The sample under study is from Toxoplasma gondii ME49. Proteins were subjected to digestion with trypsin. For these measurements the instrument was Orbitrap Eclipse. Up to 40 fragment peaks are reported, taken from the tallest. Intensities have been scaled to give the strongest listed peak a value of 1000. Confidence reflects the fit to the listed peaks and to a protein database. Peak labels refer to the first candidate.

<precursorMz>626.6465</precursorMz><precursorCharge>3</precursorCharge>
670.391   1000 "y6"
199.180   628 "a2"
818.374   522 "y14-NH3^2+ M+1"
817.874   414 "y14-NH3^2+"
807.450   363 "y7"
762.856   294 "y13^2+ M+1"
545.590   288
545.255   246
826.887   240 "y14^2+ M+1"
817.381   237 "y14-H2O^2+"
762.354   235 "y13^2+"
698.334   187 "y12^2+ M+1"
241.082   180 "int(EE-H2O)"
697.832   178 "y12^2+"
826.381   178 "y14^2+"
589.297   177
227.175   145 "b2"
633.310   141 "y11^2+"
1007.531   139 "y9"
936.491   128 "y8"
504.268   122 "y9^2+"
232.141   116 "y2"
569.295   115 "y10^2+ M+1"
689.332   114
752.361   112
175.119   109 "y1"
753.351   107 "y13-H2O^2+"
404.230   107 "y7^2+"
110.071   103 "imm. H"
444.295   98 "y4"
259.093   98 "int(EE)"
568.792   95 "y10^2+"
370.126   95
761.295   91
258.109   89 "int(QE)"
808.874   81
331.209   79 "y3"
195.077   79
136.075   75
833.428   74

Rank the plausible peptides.
#1 LIQEEEEAEHPELVGR: almost certain, 99%